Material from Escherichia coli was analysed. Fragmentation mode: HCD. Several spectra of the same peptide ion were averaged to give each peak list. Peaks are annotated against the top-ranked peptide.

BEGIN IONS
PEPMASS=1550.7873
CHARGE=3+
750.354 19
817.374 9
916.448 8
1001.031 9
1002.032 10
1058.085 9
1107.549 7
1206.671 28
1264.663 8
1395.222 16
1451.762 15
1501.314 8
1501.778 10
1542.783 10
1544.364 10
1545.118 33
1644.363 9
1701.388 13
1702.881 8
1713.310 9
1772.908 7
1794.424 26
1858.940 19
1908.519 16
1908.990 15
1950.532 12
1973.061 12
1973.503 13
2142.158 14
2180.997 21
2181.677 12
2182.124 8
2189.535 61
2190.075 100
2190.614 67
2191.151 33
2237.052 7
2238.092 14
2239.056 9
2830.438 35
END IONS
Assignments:
y6: 750.354
b8-H2O: 817.374
b9-H2O: 916.448
y18 2+: 1001.031
y9: 1107.549
y22 2+: 1206.671
y25 2+: 1395.222
y26 2+: 1451.762
y27 2+: 1501.314
y42 3+: 1501.778
y28-H2O 2+: 1542.783
prec-NH3 3+: 1545.118
y30 2+: 1644.363
y31 2+: 1701.388
y33 2+: 1794.424
y16: 1858.940
y35 2+: 1908.519
y35 2+ isotope: 1908.990
y36 2+: 1973.061
b41 2+: 2190.075
b21: 2239.056
Sequence: FTGAN[Deamidated]TLEVEGENGKTVIN[Deamidated]FDNAIIAAGSRPIQLPFIPHEDPR, probability 0.60; else FTGANTLEVEGEN[Deamidated]GKTVIN[Deamidated]FDNAIIAAGSRPIQLPFIPHEDPR, probability 0.15; else FTGAN[Deamidated]TLEVEGENGKTVINFDN[Deamidated]AIIAAGSRPIQLPFIPHEDPR, probability 0.10; else anything else, probability 0.15
The site of the modification is ambiguous.
Protein match: Dihydrolipoyl dehydrogenase (lpdA, P0A9P0)
Taxon: Escherichia coli